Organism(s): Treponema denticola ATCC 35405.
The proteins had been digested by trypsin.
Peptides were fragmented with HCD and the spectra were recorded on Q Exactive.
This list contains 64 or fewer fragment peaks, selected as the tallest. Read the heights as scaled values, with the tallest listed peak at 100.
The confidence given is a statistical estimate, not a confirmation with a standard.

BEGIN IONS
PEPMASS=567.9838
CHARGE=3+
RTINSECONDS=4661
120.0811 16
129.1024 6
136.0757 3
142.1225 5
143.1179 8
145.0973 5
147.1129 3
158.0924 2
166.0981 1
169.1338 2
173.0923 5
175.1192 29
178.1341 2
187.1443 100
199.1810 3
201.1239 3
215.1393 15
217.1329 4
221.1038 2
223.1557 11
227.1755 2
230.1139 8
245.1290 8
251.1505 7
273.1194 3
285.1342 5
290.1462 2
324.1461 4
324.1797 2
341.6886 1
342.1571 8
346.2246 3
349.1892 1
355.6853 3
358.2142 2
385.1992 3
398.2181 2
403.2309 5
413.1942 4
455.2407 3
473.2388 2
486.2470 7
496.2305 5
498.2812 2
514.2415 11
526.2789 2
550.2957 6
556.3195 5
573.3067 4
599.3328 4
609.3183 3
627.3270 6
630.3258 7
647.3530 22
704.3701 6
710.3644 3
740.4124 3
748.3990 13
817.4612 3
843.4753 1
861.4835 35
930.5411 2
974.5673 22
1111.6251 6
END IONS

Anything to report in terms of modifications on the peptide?
No, none.

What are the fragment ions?
175.1192 y1 +R, 290.1462 y2 +D, 403.2309 y3 +I, 550.2957 y4 +F, 647.3530 y5 +P, 324.1797 y5++, 748.3990 y6 +T, 861.4835 y7 +L, 974.5673 y8 +I, 1111.6251 y9 +H, 556.3195 y9++, 215.1393 b2 +TL, 158.0924 y1-NH3, 273.1194 y2-NH3, 630.3258 y5-NH3, 843.4753 y7-H2O, 573.3067 b6-H2O, 710.3644 b7-H2O, 355.6853 b7-H2O++, 187.1443 a2, 145.0973 internal TA-CO, 173.0923 internal TA, 199.1810 internal IL-CO, 217.1329 internal PF-CO, 223.1557 internal HI-CO, 227.1755 internal IL, 230.1139 internal TAG, 245.1290 internal PF, 251.1505 internal HI, 285.1342 internal FH, 342.1571 internal GFH, 358.2142 internal PFI, 398.2181 internal FHI, 413.1942 internal AGFH, 455.2407 internal GFHI, 473.2388 internal PFID, 120.0811 F immonium

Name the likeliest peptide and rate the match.
TLTAGFHILTPFIDR
Confidence: secure, 99%

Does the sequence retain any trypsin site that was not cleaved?
No site was missed.

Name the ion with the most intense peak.
m/z 187.1443 = a2; the first 2 residues (TL), charge 1+, minus CO.

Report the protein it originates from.
SPFH domain/Band 7 family protein (TDE_0705, Q73PU1), residues 39 to 53.